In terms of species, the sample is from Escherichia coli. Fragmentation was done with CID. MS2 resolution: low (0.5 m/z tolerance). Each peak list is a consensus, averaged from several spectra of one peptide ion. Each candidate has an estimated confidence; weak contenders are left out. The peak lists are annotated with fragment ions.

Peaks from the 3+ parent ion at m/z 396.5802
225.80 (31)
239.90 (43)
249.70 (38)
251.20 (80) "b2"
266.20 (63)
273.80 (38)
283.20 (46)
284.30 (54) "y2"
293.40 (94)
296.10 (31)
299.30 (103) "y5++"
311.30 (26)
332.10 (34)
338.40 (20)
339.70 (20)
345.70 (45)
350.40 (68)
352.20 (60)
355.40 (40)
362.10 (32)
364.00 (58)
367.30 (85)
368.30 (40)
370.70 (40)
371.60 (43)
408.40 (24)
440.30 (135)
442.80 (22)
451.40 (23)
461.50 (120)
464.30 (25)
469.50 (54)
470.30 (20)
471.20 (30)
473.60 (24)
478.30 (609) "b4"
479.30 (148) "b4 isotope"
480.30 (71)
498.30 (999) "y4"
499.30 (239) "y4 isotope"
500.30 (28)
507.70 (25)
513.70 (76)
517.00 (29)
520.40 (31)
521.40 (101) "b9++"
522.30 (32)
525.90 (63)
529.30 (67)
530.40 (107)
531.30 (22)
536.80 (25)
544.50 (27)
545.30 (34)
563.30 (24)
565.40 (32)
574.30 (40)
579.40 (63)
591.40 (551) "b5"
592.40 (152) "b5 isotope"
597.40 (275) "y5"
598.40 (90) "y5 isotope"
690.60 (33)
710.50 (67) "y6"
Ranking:
#1 HLVQIVTIHK (99%)
Chemical formula: C55H94N16O13
Backbone bonds with an ion: 6 of 9
Protein match: RecBCD enzyme subunit RecB (recB, P08394)
Position in protein: 734-743
Protein's organism: Escherichia coli
Order not shown by the fragments: H1-L2, V3-Q4, T7-I8